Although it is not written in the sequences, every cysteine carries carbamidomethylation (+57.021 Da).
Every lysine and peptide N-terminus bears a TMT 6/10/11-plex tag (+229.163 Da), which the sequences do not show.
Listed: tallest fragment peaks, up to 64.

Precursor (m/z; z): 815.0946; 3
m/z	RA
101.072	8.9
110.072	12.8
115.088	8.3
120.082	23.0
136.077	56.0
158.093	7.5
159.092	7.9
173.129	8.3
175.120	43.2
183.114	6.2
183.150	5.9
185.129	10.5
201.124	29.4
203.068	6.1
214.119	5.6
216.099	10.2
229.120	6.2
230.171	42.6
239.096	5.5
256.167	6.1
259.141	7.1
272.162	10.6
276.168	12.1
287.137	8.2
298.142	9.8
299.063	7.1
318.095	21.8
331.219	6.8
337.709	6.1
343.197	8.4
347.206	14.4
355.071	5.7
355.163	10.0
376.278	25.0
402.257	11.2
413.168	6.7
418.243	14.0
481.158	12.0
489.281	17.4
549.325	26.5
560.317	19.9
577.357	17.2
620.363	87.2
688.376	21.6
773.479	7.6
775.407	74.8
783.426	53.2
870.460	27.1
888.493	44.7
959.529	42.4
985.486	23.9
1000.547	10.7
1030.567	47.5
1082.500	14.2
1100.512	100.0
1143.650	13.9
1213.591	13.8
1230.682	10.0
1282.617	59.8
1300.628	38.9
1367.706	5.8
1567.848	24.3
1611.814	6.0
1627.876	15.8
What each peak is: 101.072 -> imm(Q), 120.082 -> imm(F), 136.077 -> imm(Y), 158.093 -> y1-NH3, 173.129 -> internal-IS-CO, 175.120 -> y1, 183.114 -> internal-IS-H2O, 185.129 -> internal-LA, 201.124 -> internal-IS, 203.068 -> internal-SD, 214.119 -> internal-AAA, 216.099 -> internal-SQ, 229.120 -> internal-DI, 230.171 -> cleaved tag, 256.167 -> internal-LAA, 259.141 -> y2-NH3, 272.162 -> internal-SLA, 276.168 -> y2, 287.137 -> internal-SQA, 318.095 -> internal-SDD, 331.219 -> b1, 343.197 -> internal-SLAA, 347.206 -> y3, 402.257 -> b2, 418.243 -> y4, 481.158 -> internal-YSDD, 489.281 -> y5, 549.325 -> b3, 560.317 -> y6, 620.363 -> b4, 688.376 -> y7, 775.407 -> y8, 783.426 -> b5, 870.460 -> b6, 888.493 -> y9, 959.529 -> y10, 985.486 -> b7, 1030.567 -> y11, 1082.500 -> b8-H2O, 1100.512 -> b8, 1143.650 -> y12, 1213.591 -> b9, 1230.682 -> y13, 1282.617 -> b10-H2O, 1300.628 -> b10
Interpretation: TAFAYSDDISLAALSQAAAATR [very strong, 99%]
Mods: only the fixed ones
Precursor mass error: +1.1 ppm
Share of listed intensity explained: 85%
Source protein: Metalloprotease TldD (tldD, Q0KCK6)
Residues: 84-105
Protein's organism: Cupriavidus necator
Measured neutral mass: 2442.262 Da

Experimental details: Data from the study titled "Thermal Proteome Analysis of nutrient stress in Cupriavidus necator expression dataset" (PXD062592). The sample derives from Cupriavidus necator H16. The sample: strain: H16; material: cells. Proteolytic enzyme: trypsin. What were the spectra measured on? Q Exactive. These are deconvoluted peaks, so an ion of higher charge, the precursor included, can appear at its 1+ m/z.